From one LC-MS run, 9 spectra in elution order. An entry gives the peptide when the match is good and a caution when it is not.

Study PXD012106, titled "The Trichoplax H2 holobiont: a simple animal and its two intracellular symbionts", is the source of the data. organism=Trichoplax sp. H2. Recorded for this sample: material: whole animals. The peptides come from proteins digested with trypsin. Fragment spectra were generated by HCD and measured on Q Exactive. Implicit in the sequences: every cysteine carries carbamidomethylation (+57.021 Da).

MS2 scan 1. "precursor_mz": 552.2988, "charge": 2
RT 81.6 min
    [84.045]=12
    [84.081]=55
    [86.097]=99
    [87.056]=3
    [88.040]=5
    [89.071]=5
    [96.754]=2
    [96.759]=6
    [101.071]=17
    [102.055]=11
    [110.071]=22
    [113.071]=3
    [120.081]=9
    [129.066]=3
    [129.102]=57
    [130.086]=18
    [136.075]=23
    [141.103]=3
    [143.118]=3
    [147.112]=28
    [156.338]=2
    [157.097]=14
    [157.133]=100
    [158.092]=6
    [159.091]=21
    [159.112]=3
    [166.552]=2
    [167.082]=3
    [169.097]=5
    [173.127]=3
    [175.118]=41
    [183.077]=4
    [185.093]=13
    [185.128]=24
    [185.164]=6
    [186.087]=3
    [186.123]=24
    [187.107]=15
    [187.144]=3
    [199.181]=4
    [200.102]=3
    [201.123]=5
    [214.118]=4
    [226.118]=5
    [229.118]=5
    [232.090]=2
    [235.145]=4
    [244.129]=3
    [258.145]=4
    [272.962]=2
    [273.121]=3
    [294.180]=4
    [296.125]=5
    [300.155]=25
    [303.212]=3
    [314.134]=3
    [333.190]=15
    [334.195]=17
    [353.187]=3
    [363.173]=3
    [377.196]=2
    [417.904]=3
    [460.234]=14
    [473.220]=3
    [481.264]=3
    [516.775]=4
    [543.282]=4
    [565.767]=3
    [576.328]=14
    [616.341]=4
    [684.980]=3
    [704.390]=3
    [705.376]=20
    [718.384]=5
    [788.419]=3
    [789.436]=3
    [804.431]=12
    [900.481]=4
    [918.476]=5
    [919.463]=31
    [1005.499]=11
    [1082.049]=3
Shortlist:
  AIDVECLKR [99%]
Mods: only the fixed ones
Calculated monoisotopic mass: 1102.5805 Da
Precursor mass error: +2.3 ppm
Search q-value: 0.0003
Measured neutral mass: 1102.583 Da
What each peak is: 84.045 [imm(E-H2O)], 84.081 [imm(K-NH3)], 86.097 [imm(L/I)], 88.040 [imm(D)], 102.055 [imm(E)], 157.133 [a2+], 158.092 [y1-NH3+], 175.118 [y1+], 185.128 [b2+], 201.123 [internal ID-CO], 229.118 [internal ID], 300.155 [b3+], 303.212 [y2+], 353.187 [y5++], 460.234 [y7++], 516.775 [y8++], 543.282 [precursor-H2O++], 576.328 [y4+], 705.376 [y5+], 804.431 [y6+], 919.463 [y7+]

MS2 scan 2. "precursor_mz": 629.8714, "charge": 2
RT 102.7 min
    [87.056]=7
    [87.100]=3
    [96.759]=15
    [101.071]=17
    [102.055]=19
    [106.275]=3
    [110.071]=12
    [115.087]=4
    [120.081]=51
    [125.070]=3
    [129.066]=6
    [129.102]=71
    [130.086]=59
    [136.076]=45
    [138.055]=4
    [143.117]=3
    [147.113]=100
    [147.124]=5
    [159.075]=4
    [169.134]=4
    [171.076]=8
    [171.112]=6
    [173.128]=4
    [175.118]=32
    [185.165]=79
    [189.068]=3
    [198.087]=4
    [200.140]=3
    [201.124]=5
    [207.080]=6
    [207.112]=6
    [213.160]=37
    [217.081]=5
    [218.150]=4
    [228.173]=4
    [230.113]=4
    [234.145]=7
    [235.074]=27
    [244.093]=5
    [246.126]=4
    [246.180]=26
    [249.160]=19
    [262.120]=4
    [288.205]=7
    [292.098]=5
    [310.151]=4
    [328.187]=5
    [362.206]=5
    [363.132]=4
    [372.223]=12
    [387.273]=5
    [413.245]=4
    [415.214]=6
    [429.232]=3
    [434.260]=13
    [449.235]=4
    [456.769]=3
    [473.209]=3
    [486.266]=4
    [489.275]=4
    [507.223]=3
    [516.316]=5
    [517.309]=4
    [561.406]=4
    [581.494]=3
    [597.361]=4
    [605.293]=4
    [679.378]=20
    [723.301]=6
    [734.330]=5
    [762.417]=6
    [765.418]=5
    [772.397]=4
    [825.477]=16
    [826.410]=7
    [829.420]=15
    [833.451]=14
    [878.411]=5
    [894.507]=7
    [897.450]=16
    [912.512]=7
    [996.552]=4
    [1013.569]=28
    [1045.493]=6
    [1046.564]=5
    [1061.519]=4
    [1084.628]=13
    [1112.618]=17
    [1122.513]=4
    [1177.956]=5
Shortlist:
  IVIRDVESTVK [99%]
Mods: none
Calculated monoisotopic mass: 1257.7293 Da
Precursor mass error: -0.8 ppm
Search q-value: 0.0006
Measured neutral mass: 1257.728 Da
What each peak is: 102.055 [imm(E)], 129.102 [y1-H2O+], 130.086 [y1-NH3+], 147.113 [y1+], 185.165 [a2+], 213.160 [b2+], 246.180 [y2+], 413.245 [b7++], 434.260 [y4+], 456.769 [b8++], 597.361 [b5+], 825.477 [b7+], 894.507 [b8-H2O+], 912.512 [b8+], 996.552 [b9-NH3+], 1013.569 [b9+], 1046.564 [y9+], 1084.628 [a10+], 1112.618 [b10+]
Apparently also in the isolation window: M[+15.9949]SGAAM[+15.9949]YELVR, charge 2, m/z 630.29; its peaks: 175.118 [y1+], 235.074 [b2+], 292.098 [b3+], 363.132 [b4+], 387.273 [y3+], 516.316 [y4+], 679.378 [y5+], 826.410 [y6+], 897.450 [y7+]

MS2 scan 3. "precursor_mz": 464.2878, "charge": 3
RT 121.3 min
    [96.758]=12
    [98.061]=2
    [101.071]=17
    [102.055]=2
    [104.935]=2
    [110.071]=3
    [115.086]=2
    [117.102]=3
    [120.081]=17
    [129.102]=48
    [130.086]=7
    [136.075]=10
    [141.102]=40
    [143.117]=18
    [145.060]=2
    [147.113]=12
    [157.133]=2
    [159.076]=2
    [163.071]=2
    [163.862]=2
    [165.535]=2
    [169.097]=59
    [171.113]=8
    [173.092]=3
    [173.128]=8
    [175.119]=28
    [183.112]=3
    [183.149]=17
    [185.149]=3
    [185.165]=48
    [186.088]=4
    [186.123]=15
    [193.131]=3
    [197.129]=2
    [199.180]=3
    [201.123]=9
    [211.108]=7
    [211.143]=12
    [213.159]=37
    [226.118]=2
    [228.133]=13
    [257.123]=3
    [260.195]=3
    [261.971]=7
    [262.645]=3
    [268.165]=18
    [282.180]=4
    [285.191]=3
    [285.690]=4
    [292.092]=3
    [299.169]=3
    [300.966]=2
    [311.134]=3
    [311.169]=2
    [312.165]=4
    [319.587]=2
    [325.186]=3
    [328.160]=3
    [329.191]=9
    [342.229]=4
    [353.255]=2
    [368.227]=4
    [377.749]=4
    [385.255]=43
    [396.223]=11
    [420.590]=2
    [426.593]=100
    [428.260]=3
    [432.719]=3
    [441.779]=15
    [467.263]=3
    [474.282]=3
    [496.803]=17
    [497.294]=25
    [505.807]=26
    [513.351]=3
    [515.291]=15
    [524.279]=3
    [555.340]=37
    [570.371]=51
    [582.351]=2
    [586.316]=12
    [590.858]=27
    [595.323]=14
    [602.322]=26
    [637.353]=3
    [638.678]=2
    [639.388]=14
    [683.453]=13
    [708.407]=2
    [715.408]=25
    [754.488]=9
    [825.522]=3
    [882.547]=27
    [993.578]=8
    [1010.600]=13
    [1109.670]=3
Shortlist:
  IPAVQGAAIGKPIR [99%]
Mods: none
Calculated monoisotopic mass: 1389.8456 Da
Precursor mass error: -2.9 ppm
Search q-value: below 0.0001
Measured neutral mass: 1389.842 Da
What each peak is: 101.071 [imm(Q)], 175.119 [y1+], 183.149 [a2+], 193.131 [y3++], 211.143 [b2+], 257.123 [internal QGA], 268.165 [internal PAV], 282.180 [b3+], 285.690 [y5++], 299.169 [internal AVQ], 328.160 [internal QGAA], 342.229 [y6++], 368.227 [y3-NH3+], 377.749 [y7++], 385.255 [y3+], 396.223 [internal PAVQ], 426.593 [y13+++], 441.779 [y9++], 497.294 [y10-NH3++], 505.807 [y10++], 513.351 [y4+], 524.279 [internal PAVQGA], 555.340 [y11++], 570.371 [y5+], 582.351 [y12-NH3++], 590.858 [y12++], 639.388 [y13++], 683.453 [y6+], 708.407 [b8+], 754.488 [y7+], 825.522 [y8+], 882.547 [y9+], 993.578 [y10-NH3+], 1010.600 [y10+], 1109.670 [y11+]

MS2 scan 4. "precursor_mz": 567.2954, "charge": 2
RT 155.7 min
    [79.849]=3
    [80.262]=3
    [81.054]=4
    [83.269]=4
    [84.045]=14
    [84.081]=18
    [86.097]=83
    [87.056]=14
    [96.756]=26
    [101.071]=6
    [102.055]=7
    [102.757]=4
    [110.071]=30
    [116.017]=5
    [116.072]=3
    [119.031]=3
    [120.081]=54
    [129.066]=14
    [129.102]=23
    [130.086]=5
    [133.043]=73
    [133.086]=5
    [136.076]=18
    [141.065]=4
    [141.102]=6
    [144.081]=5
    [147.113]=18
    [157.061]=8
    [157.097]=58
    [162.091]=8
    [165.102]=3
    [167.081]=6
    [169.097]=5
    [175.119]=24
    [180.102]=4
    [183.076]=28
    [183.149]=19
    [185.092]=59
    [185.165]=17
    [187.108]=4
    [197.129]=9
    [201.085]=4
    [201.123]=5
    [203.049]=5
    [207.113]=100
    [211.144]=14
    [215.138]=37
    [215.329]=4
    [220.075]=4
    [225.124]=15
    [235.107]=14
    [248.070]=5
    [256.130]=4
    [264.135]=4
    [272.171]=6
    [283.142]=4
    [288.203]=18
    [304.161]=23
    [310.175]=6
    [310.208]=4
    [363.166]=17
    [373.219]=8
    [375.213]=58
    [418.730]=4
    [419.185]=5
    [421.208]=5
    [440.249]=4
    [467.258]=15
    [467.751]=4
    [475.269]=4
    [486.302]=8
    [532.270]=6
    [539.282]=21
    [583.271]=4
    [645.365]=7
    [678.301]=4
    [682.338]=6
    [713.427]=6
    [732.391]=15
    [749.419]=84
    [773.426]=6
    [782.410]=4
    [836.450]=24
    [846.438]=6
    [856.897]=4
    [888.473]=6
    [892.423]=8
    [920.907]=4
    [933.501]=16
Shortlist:
  [+42.0106]-SAPSPITQYK [99%]
Mods: acetylation on the N-terminus
Calculated monoisotopic mass: 1132.5764 Da
Precursor mass error: -0.2 ppm
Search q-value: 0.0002
Measured neutral mass: 1132.576 Da
What each peak is: 84.045 [imm(Q-NH3)], 84.081 [imm(K-NH3)], 86.097 [imm(L/I)], 101.071 [imm(Q)], 102.055 [a1+], 129.102 [y1-H2O+], 130.086 [y1-NH3+], 136.076 [imm(Y)], 147.113 [y1+], 183.076 [b2-H2O+], 201.085 [b2+], 256.130 [internal APS], 310.175 [y2+], 375.213 [y6++], 418.730 [y7++], 421.208 [y3-NH3+], 440.249 [internal PITQ], 467.258 [y8++], 539.282 [y4+], 732.391 [y6-NH3+], 749.419 [y6+], 836.450 [y7+], 933.501 [y8+]

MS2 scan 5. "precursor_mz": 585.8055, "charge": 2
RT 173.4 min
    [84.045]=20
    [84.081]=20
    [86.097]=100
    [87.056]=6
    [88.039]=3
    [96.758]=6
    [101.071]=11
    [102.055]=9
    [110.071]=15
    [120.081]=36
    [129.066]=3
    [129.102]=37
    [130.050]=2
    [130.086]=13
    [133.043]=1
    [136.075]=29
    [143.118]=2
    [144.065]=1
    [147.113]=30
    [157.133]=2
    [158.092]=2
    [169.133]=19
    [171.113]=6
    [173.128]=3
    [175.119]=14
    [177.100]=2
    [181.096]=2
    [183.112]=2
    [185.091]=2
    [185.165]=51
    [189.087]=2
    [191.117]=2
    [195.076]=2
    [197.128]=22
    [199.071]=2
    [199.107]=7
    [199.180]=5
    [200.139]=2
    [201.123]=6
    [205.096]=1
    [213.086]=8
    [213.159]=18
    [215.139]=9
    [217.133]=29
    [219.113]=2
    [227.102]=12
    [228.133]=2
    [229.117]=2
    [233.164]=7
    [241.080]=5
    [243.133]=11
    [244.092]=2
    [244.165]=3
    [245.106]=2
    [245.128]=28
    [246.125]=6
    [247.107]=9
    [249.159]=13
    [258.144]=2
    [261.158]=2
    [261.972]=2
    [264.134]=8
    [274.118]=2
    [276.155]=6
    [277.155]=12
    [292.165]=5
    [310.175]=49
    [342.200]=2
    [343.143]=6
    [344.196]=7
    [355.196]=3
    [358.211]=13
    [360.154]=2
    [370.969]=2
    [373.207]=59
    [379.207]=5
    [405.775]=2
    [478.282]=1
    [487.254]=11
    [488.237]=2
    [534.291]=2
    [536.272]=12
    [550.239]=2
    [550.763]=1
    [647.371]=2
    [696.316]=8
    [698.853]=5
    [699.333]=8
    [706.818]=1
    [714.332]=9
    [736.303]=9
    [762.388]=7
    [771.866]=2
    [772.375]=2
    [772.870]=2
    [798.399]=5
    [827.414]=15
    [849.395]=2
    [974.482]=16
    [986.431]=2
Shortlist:
  VPFLEPDPEK [99%]
Mods: none
Calculated monoisotopic mass: 1169.5968 Da
Precursor mass error: -0.3 ppm
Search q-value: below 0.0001
Measured neutral mass: 1169.596 Da
What each peak is: 84.045 [imm(E-H2O)], 84.081 [imm(K-NH3)], 86.097 [imm(L/I)], 88.039 [imm(D)], 102.055 [imm(E)], 120.081 [imm(F)], 129.102 [y1-H2O+], 130.086 [y1-NH3+], 147.113 [y1+], 169.133 [a2+], 197.128 [b2+], 258.144 [y2-H2O+], 276.155 [y2+], 344.196 [b3+], 355.196 [y3-H2O+], 358.211 [internal PFL], 373.207 [y3+], 487.254 [internal PFLE], 488.237 [y4+], 536.272 [y9++], 696.316 [y6-H2O+], 699.333 [internal PFLEPD], 714.332 [y6+], 798.399 [b7+], 827.414 [y7+], 974.482 [y8+]

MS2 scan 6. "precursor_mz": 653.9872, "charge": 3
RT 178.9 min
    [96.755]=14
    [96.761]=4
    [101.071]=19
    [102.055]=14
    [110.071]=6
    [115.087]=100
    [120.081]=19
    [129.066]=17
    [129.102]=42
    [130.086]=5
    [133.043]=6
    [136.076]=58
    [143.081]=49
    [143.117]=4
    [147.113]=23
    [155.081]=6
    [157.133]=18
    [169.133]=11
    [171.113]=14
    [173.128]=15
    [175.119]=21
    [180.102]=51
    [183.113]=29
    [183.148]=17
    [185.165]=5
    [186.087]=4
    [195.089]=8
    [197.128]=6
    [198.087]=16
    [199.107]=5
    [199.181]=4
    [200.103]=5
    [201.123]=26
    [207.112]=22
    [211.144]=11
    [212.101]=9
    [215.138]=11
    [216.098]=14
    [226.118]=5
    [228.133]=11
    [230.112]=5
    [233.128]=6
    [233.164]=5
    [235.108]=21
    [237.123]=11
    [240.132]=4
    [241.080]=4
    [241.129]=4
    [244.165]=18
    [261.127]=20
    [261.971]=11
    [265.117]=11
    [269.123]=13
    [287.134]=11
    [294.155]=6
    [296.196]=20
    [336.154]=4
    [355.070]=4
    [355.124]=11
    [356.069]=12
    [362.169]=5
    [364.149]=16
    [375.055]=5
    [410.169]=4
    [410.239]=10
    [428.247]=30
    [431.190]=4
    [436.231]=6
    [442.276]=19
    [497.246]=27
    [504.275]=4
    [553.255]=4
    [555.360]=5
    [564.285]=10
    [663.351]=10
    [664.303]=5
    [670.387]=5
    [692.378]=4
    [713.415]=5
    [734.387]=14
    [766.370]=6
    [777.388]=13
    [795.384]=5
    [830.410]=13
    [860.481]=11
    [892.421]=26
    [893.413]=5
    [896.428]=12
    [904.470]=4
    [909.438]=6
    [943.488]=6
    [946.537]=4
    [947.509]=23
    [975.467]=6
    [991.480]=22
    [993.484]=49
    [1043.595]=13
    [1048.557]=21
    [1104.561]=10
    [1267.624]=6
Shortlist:
  AAGGTAYTYIVDICNKDK [99%]
Mods: only the fixed ones
Calculated monoisotopic mass: 1958.9408 Da
Precursor mass error: -0.5 ppm
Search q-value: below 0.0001
Measured neutral mass: 1958.940 Da
What each peak is: 115.087 [a2+], 129.102 [y1-H2O+], 130.086 [y1-NH3+], 133.043 [imm(C(cam))], 136.076 [imm(Y)], 143.081 [b2+], 147.113 [y1+], 186.087 [internal AGG], 198.087 [internal GGT-H2O], 200.103 [b3+], 212.101 [internal GTA-H2O], 216.098 [internal GGT], 230.112 [internal GTA], 287.134 [internal AGGT], 336.154 [internal TAY], 504.275 [y4+], 664.303 [y5+], 766.370 [y12++], 777.388 [y6+], 892.421 [y7+], 909.438 [y16++], 991.480 [y8+], 1104.561 [y9+], 1267.624 [y10+]
Apparently also in the isolation window: IM[+15.9949]TSFSVVPSPK, charge 2, m/z 654.85; its peaks: 244.165 [y2+], 261.127 [b2+], 428.247 [y4+], 713.415 [y7+], 860.481 [y8+], 947.509 [y9+], 1048.557 [y10+]

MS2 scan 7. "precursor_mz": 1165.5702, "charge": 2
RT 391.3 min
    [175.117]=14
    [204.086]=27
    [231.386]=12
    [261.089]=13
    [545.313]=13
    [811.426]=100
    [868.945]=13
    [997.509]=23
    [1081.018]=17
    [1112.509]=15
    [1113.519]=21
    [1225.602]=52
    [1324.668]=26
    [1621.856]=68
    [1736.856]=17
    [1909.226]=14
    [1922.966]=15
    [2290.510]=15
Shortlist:
  GIMEYDPSLVIDHSEVLEAGR [90%]
Mods: none
Calculated monoisotopic mass: 2329.1260 Da
Precursor mass error: -0.1 ppm
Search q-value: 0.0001
Measured neutral mass: 2329.126 Da
What each peak is: 175.117 [y1+], 261.089 [internal ME], 545.313 [y5+], 811.426 [y15++], 868.945 [y16++], 997.509 [y9+], 1112.509 [y10+], 1225.602 [y11+], 1324.668 [y12+], 1621.856 [y15+], 1736.856 [y16+]

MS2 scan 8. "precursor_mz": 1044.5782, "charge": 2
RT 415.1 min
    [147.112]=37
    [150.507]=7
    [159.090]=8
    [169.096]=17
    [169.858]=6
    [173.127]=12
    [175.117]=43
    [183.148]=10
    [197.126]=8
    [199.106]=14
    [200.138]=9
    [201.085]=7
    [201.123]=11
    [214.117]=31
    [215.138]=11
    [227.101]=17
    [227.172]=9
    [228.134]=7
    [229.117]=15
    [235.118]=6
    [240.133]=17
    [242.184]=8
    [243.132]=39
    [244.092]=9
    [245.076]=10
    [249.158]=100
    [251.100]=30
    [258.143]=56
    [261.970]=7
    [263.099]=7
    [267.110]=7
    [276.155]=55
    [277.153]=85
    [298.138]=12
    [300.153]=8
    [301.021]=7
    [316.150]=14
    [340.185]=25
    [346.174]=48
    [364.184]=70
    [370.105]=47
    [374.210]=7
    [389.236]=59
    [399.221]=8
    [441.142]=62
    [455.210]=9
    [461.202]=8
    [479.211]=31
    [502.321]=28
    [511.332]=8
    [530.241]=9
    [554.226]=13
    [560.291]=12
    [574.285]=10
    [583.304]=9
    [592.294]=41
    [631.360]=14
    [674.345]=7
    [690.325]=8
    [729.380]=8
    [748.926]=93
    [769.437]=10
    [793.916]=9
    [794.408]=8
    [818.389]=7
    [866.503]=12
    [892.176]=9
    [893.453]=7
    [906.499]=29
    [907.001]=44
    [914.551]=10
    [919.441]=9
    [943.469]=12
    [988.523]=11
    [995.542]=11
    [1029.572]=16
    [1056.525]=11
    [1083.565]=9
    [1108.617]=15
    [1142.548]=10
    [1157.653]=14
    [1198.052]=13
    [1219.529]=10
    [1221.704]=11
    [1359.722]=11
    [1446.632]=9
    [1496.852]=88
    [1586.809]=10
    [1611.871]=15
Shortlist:
  IYSLDPELKDALVEIIEK [99%]
Mods: none
Calculated monoisotopic mass: 2087.1402 Da
Precursor mass error: +0.8 ppm
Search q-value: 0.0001
Measured neutral mass: 2087.142 Da
What each peak is: 147.112 [y1+], 173.127 [internal SL-CO], 199.106 [internal PE-CO], 201.123 [internal SL], 215.138 [internal EL-CO], 227.101 [internal PE], 227.172 [internal II], 229.117 [internal LD], 242.184 [internal LK], 243.132 [internal EL], 249.158 [a2+], 251.100 [internal YS], 258.143 [y2-H2O+], 276.155 [y2+], 277.153 [b2+], 298.138 [internal SLD-H2O], 300.153 [internal DAL], 316.150 [internal SLD], 340.185 [internal PEL], 346.174 [b3-H2O+], 364.184 [b3+], 389.236 [y3+], 399.221 [internal DALV], 455.210 [internal LDPE], 479.211 [internal YSLD], 502.321 [y4+], 574.285 [b5-H2O+], 583.304 [internal PELKD], 592.294 [b5+], 631.360 [y5+], 748.926 [y13++], 793.916 [b14++], 818.389 [b7+], 906.499 [y16++], 907.001 [b16++], 914.551 [y8+], 1029.572 [y9+], 1496.852 [y13+], 1586.809 [b14+], 1611.871 [y14+]

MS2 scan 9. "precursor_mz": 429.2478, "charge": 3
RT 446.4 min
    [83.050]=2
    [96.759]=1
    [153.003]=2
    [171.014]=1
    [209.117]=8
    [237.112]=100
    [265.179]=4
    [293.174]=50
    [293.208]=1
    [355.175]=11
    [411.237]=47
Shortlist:
  QCAISILKPAGK [60%]
  anything else [40%]
Measured neutral mass: 1284.722 Da
What each peak is: no assignments